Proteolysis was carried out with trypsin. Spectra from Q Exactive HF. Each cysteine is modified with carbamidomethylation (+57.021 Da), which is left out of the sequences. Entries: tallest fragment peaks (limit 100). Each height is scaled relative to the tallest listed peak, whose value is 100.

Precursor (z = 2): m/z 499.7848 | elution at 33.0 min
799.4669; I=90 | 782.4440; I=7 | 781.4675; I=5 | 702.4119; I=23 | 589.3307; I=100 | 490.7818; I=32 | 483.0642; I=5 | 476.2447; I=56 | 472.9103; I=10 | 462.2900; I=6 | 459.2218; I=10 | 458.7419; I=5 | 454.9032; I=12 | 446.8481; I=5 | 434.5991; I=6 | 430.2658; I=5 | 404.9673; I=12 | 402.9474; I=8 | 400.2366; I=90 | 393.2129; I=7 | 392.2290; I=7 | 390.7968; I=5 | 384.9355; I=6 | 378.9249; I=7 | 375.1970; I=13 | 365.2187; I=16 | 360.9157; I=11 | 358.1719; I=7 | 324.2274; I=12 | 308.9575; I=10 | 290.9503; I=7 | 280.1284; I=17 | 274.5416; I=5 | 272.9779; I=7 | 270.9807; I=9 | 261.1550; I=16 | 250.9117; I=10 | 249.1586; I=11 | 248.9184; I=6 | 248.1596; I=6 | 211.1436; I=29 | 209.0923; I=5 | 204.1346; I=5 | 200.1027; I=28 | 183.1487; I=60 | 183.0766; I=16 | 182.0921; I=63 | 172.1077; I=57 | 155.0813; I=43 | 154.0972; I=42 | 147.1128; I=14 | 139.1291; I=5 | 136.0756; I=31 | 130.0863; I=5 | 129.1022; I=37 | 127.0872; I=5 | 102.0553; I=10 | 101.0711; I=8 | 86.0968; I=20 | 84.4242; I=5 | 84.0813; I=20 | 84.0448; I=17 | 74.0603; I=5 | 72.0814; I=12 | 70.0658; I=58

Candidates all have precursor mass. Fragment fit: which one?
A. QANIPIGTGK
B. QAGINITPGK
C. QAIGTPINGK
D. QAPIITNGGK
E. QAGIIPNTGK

Which one? D, QAPIITNGGK.

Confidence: 99%
Peak identities: {"Imm-P": 70.07, "Imm-T": 74.06, "Imm-Q-NH3": 84.04, "Imm-K-NH3": 84.08, "Imm-L/I": 86.10, "a1": 101.07, "y1-H2O": 129.10, "y1-NH3": 130.09, "y1": 147.11, "a2": 172.11, "b2-H2O": 182.09, "b2-NH3": 183.08, "internal-PI-CO": 183.15, "b2": 200.10, "y2": 204.13, "internal-PI": 211.14, "y3": 261.16, "b3-NH3": 280.13, "internal-PII": 324.23, "y4-NH3": 358.17, "y4": 375.20, "b4-H2O": 392.23, "b4-NH3": 393.21, "y8 2+": 400.24, "y5-NH3": 459.22, "y5": 476.24, "parent-H2O 2+": 490.78, "y6": 589.33, "y7": 702.41, "y8-NH3": 782.44, "y8": 799.47}